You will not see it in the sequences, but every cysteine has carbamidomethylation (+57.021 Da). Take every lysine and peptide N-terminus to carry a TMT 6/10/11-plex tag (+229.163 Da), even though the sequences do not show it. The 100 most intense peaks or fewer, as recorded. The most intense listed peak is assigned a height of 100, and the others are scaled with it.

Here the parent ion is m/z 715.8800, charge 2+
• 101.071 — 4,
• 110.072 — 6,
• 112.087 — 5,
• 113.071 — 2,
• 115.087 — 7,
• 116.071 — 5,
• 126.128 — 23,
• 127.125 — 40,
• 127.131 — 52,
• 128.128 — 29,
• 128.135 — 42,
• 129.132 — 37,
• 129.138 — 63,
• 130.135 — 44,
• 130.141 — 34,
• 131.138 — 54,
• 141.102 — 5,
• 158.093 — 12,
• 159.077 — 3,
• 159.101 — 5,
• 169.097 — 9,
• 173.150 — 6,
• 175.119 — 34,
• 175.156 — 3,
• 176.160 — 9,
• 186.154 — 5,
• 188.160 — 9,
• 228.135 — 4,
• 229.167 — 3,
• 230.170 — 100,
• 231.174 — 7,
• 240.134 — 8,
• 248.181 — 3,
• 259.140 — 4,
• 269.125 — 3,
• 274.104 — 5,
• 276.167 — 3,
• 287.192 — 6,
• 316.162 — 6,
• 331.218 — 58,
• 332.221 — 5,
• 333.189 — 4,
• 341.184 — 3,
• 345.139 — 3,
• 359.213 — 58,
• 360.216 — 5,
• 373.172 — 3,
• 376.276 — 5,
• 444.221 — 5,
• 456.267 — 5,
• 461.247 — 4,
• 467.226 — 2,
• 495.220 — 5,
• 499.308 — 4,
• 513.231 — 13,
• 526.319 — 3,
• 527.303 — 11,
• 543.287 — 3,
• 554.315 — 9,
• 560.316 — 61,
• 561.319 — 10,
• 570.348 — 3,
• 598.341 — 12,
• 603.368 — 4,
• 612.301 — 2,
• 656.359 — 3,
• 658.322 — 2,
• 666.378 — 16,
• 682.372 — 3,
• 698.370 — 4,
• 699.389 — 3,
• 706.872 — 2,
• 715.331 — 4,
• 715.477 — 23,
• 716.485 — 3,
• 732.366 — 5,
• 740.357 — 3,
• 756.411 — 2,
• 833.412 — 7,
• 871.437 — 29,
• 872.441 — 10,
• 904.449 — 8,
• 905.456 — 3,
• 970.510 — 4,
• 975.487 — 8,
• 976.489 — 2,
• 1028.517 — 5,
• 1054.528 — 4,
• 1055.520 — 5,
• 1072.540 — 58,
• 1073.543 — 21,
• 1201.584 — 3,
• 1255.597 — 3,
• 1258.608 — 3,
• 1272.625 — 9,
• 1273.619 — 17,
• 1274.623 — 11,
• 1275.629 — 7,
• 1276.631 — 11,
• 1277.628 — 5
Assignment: EPAATGDVQGTR
Conf.: 0.99
Competing matches: nothing close
Modified residues: only the fixed ones
Calculated mass: 1429.7364 Da
Share of listed intensity explained: 82%
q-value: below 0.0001
Residues the ladder does not order: none
What each peak is: imm. Q (101.07) | imm. R-17 (112.09) | reporter ion (126.13) | reporter ion (127.13) | reporter ion (127.13) | reporter ion (128.13) | reporter ion (128.14) | reporter ion (129.13) | reporter ion (129.14) | reporter ion (130.14) | reporter ion (130.14) | reporter ion (131.14) | internal PA-28 (141.10) | y(1)-17 (158.09) | internal TG (159.08) | internal PA (169.10) | y(1) (175.12) | internal VQ (228.14) | whole tag (230.17) | whole tag 13C (231.17) | internal PAA (240.13) | y(2)-17 (259.14) | internal TGD (274.10) | y(2) (276.17) | y(3)-17 (316.16) | a(1) (331.22) | a(1) 13C (332.22) | y(3) (333.19) | internal PAAT (341.18) | internal ATGD (345.14) | b(1) (359.21) | b(1) 13C (360.22) | internal TGDV (373.17) | y(4)-17 (444.22) | b(2) (456.27) | y(4) (461.25) | a(3) (499.31) | internal PAATGD (513.23) | b(3) (527.30) | y(5)-17 (543.29) | y(5) (560.32) | y(5) 13C (561.32) | a(4) (570.35) | b(4) (598.34) | y(6)-17 (658.32) | b(5) (699.39) | parent-18^2+ (706.87) | y(7) (732.37) | b(6) (756.41) | y(8) (833.41) | b(7) (871.44) | b(7) 13C (872.44) | y(9) (904.45) | y(9) 13C (905.46) | b(8) (970.51) | y(10) (975.49) | y(10) 13C (976.49) | y(11)-18 (1054.53) | y(11)-17 (1055.52) | y(11) (1072.54) | y(11) 13C (1073.54)

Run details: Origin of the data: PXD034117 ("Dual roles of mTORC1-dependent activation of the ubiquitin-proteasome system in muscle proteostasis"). The material is from Mus musculus. The sample: material: skeletal muscle. Cleavage enzyme: trypsin. These spectra were measured on Q Exactive HF.